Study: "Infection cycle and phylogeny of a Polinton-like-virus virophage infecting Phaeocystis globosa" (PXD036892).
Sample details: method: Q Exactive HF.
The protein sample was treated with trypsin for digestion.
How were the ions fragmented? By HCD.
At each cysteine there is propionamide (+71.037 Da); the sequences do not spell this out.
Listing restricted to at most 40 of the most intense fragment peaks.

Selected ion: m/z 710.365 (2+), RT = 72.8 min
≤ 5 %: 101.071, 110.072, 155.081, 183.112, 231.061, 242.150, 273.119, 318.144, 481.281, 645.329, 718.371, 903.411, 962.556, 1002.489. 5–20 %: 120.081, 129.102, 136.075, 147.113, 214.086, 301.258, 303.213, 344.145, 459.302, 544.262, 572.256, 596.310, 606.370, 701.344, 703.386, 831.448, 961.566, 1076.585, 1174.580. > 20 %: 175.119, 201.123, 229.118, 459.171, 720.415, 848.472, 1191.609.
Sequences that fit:
1. DIDDIQNFGVKR, almost certain, 99%
Modified residues: none
Intensity explained: 83%
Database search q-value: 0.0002
Measured neutral mass: 1418.715 Da
Fragment matches:
- 175.119: y1
- 303.213: y2
- 459.302: y4
- 606.370: y5
- 720.415: y6
- 848.472: y7
- 961.566: y8
- 481.281: y8^2
- 1076.585: y9
- 1191.609: y10
- 596.310: y10^2
- 229.118: b2
- 344.145: b3
- 459.171: b4
- 572.256: b5
- 703.386: y6-NH3
- 831.448: y7-NH3
- 1174.580: y10-NH3
- 201.123: a2
- 544.262: a5
- 231.061: DD internal
- 242.150: IQ internal
- 101.071: imm(Q)
- 120.081: imm(F)